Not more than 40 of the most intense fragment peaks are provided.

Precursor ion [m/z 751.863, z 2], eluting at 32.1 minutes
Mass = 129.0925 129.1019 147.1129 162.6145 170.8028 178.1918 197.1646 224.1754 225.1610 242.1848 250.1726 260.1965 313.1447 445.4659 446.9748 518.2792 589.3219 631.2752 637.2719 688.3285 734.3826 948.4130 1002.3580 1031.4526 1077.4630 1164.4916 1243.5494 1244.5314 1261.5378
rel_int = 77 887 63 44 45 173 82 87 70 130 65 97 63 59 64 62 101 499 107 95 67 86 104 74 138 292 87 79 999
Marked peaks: 147.1129 (y1 +K), 260.1965 (y2 +L), 518.2792 (y4 +EE), 589.3219 (y5 +A), 948.4130 (y8 +DDE), 1077.4630 (y9 +E), 1164.4916 (y10 +S), 1261.5378 (y11 +P), 631.2752 (y11^2), 242.1848 (b2 +KL), 1243.5494 (b11), 129.1019 (y1-H2O), 1244.5314 (y11-NH3), 224.1754 (b2-H2O), 225.1610 (b2-NH3)
Likeliest peptide: KLPSEDDEAEELK
Reliability: 99%
Molecular formula: C63H103N15O27
Matched intensity: 77%
Bonds covered: 8 of 12
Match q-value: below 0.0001
Protein match: Cyclic nucleotide-gated channel beta-1 (CNGB1, Q14028)
Residues: 514-526
Neutral mass: 1501.711 Da
Stretches of unproven order: K1-L2, D6-E8

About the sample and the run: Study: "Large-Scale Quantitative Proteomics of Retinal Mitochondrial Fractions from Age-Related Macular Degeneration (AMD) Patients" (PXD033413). The sample was taken from Homo sapiens. Conditions of this sample: material: retinal pigment epithelium, organelle-enriched fraction; clinical group: early AMD (Minnesota Grading System stage 2). Proteolytic enzyme: trypsin. Analysis was carried out on Orbitrap Fusion Lumos.